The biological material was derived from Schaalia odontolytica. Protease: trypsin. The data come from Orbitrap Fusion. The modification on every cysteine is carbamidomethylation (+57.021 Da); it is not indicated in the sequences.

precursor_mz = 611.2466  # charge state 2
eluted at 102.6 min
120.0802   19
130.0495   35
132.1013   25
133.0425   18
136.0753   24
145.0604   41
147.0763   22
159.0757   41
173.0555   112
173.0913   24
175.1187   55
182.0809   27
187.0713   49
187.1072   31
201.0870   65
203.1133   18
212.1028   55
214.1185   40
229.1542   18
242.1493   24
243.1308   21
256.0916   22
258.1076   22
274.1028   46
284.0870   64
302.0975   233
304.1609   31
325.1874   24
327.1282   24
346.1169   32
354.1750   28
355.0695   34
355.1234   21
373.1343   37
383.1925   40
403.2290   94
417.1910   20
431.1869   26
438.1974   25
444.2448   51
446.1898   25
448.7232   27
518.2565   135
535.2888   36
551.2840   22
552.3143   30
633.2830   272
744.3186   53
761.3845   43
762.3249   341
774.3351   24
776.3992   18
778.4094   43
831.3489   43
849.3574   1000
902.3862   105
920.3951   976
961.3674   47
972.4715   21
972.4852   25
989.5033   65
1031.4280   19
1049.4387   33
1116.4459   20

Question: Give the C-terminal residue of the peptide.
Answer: Arginine, i.e. R.

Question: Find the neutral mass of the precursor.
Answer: Neutral mass: 1220.479 Da; formula: (m/z − 1.00728) × 2.

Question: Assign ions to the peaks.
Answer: y(1)+ 175.12; y(2)+ 304.16; y(3)+ 403.23; y(4)+ 518.26; y(5)+ 633.28; y(6)+ 762.32; y(7)+ 849.36; y(8)+ 920.40; y(9)+ 1049.44; b(2)+ 173.06; b(3)+ 302.10; b(4)+ 373.13; y(6)-H2O+ 744.32; y(7)-H2O+ 831.35; y(8)-H2O+ 902.39; y(9)-H2O+ 1031.43; b(3)-H2O+ 284.09; b(4)-H2O+ 355.12; a(2)+ 145.06; a(3)+ 274.10; int(AS) 159.08; int(EA-CO) 173.09; int(GE) 187.07; int(EA) 201.09; int(GEA) 258.11

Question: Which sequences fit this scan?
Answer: DGEASEDDVER
Estimated probability: 0.99